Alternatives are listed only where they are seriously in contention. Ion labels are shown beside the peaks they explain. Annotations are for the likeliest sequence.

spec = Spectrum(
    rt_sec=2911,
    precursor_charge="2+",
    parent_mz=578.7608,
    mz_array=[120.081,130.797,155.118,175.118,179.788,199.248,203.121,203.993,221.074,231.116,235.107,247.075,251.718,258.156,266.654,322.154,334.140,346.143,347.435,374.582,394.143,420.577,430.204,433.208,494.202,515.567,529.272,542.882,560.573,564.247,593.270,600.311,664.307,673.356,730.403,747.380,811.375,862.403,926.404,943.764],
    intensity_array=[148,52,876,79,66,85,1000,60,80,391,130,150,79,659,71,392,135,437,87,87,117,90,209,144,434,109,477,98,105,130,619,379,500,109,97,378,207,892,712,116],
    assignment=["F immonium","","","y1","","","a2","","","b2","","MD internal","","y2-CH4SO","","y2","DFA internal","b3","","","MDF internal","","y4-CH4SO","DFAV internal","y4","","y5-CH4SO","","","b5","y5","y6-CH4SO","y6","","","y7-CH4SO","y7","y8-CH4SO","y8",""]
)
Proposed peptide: VMDFAVGDM(ox)R
Estimated confidence: firm
Chemical formula: C48H77N13O16S2; Error: +1.5 ppm; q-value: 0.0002; From protein: Large ribosomal subunit protein uL5 (rplE, A0A2K8UDZ3); Residues: 49-58

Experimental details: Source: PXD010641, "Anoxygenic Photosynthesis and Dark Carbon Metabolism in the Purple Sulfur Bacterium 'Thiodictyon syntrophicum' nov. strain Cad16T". Derived from Candidatus Thiodictyon syntrophicum str. Cad16. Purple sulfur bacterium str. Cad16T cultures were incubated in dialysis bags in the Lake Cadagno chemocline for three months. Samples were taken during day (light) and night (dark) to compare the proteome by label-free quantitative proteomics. Cell pellets lysed in sodium deoxycholate, sonicated, digested with iST kit; nanoLC C18 column, Q Exactive DDA, label-free quantification with MaxQuant. Experimental condition: strain: Cad16T; genome: GCA_002813775.1; material: cells from in situ dialysis bag culture; medium: autotrophic Pfennig's medium II; setting: Lake Cadagno chemocline, in situ. Digestion was done with trypsin. The mass spectrometer used was Q Exactive, with HCD as the fragmentation method.